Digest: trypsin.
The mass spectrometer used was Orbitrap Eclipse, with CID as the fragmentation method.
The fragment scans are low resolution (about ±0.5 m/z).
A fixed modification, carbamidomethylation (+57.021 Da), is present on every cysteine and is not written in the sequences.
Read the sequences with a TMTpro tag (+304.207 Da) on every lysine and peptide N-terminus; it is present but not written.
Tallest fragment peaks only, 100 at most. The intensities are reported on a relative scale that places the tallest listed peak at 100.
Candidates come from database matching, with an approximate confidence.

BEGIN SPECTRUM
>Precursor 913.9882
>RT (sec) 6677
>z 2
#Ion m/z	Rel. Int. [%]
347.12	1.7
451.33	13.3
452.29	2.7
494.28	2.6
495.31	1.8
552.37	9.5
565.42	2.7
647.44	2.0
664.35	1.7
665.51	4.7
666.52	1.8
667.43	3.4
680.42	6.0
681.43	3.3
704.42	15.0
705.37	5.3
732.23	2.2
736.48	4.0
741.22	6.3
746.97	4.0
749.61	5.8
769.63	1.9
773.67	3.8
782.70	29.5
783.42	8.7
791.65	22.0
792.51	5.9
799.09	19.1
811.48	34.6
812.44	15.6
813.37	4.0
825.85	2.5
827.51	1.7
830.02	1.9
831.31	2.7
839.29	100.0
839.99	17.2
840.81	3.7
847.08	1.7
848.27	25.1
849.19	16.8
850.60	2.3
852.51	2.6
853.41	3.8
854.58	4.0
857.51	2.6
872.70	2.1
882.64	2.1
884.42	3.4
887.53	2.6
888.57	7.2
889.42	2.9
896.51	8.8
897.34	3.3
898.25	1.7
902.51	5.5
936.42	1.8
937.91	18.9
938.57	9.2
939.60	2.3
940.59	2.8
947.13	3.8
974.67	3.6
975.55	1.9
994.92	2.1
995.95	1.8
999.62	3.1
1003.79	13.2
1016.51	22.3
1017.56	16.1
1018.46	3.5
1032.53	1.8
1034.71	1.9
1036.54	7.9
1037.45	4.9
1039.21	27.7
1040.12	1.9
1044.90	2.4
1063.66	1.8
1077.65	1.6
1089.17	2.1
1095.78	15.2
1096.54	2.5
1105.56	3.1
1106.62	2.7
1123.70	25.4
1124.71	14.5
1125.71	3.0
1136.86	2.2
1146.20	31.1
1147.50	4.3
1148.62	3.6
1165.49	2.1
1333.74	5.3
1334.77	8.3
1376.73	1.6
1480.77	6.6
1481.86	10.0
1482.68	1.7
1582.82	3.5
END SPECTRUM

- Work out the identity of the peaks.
  494.28 → y4
565.42 → b2
680.42 → b3
681.43 → b3 M+1
704.42 → y6
705.37 → y6 M+1
783.42 → a4
791.65 → y7
792.51 → y7 M+1
811.48 → b4
812.44 → b4 M+1
902.51 → y8-NH3
999.62 → y9-NH3
1016.51 → y9
1017.56 → y9 M+1
1036.54 → b6
1037.45 → b6 M+1
1105.56 → b7-H2O
1123.70 → b7
1124.71 → b7 M+1
1147.50 → y10
1148.62 → y10 M+1
1333.74 → b9
1480.77 → b10

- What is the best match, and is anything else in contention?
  {"FLDMPQSPLFTLN": "99%"}

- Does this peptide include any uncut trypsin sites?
  Missed sites: 0.

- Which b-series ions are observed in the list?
  b2, b3, b4, b6, b7, b9 and b10.

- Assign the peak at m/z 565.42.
  The signal at m/z 565.42 is annotated b2: the first 2 residues (FL), charge 1+.